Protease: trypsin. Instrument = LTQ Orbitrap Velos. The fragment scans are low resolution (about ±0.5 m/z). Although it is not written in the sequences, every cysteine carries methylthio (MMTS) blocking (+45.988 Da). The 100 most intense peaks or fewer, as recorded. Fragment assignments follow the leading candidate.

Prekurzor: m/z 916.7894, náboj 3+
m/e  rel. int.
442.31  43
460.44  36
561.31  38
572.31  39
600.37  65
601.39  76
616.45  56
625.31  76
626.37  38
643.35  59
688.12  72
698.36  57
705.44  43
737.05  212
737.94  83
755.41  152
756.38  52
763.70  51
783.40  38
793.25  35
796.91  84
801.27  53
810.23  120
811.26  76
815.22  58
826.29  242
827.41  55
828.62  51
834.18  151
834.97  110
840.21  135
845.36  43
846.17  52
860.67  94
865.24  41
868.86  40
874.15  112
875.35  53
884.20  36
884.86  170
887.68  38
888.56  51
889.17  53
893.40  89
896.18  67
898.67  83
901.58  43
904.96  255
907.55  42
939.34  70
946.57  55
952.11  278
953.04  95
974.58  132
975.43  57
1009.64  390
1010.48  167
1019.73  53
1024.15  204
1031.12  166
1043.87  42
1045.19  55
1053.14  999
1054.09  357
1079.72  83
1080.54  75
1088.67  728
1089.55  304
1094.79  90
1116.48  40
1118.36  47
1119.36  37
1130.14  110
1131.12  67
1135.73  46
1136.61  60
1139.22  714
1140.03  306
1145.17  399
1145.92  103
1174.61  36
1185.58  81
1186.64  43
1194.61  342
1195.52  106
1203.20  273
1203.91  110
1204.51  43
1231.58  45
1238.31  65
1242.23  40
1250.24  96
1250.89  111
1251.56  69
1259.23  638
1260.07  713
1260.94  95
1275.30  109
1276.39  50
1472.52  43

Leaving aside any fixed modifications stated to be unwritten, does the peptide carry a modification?
No reportable modification.

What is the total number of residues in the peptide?
26 residues in total.

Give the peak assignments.
561.31 [y5], 698.36 [y6], 755.41 [y7], 756.38 [y7 iso1], 783.40 [b8-H2O], 796.91 [y22+++], 801.27 [b8], 826.29 [y8], 827.41 [y8 iso1], 860.67 [y16++], 974.58 [y18++], 1031.12 [y19++], 1079.72 [y20-H2O++], 1088.67 [y20++], 1094.79 [b21++], 1116.48 [b11], 1145.17 [y21++ or b22++], 1185.58 [y22-H2O++], 1194.61 [y22++], 1238.31 [y23++], 1250.24 [b24-H2O++], 1259.23 [b24++]

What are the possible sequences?
SGESVIDIDLSKESDAYLAGHTIDGR (confidence 90%)

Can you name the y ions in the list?
y5, y6, y7, y8, y16, y18, y19, y20, y22 and y23.

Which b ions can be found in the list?
b8, b11, b21 and b24.